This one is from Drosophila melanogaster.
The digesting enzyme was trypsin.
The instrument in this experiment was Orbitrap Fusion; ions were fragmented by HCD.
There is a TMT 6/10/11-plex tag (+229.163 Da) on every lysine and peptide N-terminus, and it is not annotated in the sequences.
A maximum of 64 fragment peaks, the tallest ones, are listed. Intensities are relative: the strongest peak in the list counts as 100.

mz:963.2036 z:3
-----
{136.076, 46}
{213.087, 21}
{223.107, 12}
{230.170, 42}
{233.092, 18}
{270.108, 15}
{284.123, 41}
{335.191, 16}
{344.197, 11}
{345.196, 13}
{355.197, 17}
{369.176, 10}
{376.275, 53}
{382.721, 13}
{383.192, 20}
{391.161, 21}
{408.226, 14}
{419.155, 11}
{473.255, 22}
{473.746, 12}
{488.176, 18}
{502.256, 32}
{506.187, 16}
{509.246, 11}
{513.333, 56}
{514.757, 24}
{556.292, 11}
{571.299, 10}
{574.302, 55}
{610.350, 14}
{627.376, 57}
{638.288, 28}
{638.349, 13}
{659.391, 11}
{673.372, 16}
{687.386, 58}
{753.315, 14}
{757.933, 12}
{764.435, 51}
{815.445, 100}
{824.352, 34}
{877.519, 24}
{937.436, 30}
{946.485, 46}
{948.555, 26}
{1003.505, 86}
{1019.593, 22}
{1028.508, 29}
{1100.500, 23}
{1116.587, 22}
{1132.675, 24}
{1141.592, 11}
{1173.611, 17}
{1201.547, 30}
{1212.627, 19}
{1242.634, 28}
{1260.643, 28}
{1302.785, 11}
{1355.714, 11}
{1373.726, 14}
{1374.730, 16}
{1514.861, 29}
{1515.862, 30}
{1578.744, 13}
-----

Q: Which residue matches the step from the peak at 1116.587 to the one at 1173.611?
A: The interval measures 57.024 and matches glycine (G), residue mass 57.021.

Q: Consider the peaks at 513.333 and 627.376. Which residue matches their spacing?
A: Here the gap is 114.043, a match for asparagine (N) with its residue mass of 114.043.

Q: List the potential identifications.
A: {"DGATLQMGIGSIPDAVLAALHNHK": "99%"}

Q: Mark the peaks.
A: 815.445 is b6, 1003.505 is b8, 687.386 is b5, 627.376 is y3, 513.333 is y2, 574.302 is b4, 376.275 is y1, 764.435 is y4, 946.485 is b7, 230.170 is whole tag, 284.123 is internal PDA, 1515.862 is y12 M+1, 1514.861 is y12, 1242.634 is b11-18, 1260.643 is b11, 948.555 is y6, 877.519 is y5, 1132.675 is y8, 1019.593 is y7, 473.255 is b3, 1116.587 is b9, 213.087 is internal PD, 383.192 is internal PDAV, 355.197 is internal GSIP, 1173.611 is b10, 1374.730 is b12 M+1, 610.350 is y3-17, 1373.726 is b12, 382.721 is y4^2, 345.196 is b1, 757.933 is y12^2, 659.391 is a5, 1302.785 is y10, 556.292 is b4-18, 1355.714 is b12-18